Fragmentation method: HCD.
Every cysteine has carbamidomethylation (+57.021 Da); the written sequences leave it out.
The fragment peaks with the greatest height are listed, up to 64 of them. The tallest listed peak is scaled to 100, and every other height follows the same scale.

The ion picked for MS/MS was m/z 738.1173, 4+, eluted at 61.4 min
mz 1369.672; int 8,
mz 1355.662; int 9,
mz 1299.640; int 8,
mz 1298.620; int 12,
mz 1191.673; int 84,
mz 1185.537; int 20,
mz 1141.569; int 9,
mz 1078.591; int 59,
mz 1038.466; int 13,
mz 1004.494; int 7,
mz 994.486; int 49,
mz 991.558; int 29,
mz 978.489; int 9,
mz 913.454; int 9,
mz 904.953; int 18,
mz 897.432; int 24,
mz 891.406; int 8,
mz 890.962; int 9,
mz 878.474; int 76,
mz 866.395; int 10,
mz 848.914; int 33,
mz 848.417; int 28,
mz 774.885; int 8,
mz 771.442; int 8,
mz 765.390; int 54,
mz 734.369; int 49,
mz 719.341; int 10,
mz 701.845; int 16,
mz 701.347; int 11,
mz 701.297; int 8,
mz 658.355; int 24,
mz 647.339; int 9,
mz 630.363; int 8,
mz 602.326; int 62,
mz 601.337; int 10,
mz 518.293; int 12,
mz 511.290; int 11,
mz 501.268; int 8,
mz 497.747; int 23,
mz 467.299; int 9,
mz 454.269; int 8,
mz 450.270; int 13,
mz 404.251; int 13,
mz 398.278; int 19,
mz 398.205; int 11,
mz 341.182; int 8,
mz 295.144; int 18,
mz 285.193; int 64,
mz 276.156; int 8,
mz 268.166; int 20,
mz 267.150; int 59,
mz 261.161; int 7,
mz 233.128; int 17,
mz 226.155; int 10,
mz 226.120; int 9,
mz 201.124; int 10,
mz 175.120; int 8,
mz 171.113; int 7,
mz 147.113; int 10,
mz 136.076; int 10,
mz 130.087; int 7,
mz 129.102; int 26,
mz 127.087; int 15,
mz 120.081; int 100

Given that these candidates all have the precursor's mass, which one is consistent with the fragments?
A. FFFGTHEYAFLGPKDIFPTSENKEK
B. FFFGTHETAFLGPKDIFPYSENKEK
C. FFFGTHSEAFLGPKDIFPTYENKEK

(B)
A count of matched b and y ions gives 9 for A, 17 for B and 6 for C.

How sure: almost certain
Fragment ions:
120.08: imm(F)
129.10: y1-H2O
130.09: y1-NH3
136.08: imm(Y)
147.11: y1
171.11: internal LG
226.16: internal PK
261.16: internal FL
267.15: a2
268.17: internal LGP
276.16: y2
295.14: b2
341.18: internal PKD
398.21: internal GPKD
404.25: y3
454.27: internal PKDI
497.75: y8++
501.27: y4-NH3
518.29: y4
601.34: internal PKDIF
647.34: y5
701.35: y24++++
719.34: internal PYSENK
734.37: y6
848.42: b15++
848.91: b15++ iso1
897.43: y7
904.95: b16++
978.49: b17++
994.49: y8
1038.47: b9
1185.54: b10
1298.62: b11
1369.67: y11